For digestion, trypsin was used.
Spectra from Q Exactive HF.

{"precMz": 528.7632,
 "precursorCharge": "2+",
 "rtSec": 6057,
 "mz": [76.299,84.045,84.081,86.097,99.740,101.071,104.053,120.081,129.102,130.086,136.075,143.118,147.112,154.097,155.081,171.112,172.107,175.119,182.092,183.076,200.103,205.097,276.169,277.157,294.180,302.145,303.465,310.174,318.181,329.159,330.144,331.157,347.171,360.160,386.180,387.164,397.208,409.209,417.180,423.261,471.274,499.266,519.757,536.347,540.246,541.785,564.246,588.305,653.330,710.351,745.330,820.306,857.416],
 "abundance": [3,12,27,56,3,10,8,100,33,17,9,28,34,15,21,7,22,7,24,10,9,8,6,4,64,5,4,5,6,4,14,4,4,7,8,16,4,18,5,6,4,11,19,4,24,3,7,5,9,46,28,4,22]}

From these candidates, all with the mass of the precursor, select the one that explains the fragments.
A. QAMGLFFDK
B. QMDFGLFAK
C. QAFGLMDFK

Choose C, QAFGLMDFK. Matched b and y ions by option: 4 for A, 1 for B and 9 for C.

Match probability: 99%
Fragment ions:
- y1, 147.11
- y2, 294.18
- y3, 409.21
- y4, 540.25
- y5, 653.33
- y6, 710.35
- y7, 857.42
- b2, 200.10
- b3, 347.17
- y1-H2O, 129.10
- y1-NH3, 130.09
- y2-H2O, 276.17
- y2-NH3, 277.16
- b2-H2O, 182.09
- b2-NH3, 183.08
- b3-H2O, 329.16
- b3-NH3, 330.14
- b4-H2O, 386.18
- b4-NH3, 387.16
- b5-H2O, 499.27
- b7-H2O, 745.33
- a1, 101.07
- a2, 172.11
- prec-H2O^2, 519.76
- internal GL-CO, 143.12
- internal GL, 171.11
- internal FG, 205.10
- internal FGL, 318.18
- internal LMD, 360.16
- internal GLMD, 417.18
- imm. Q-NH3, 84.05
- imm. K-NH3, 84.08
- imm. L/I, 86.10
- imm. M, 104.05
- imm. F, 120.08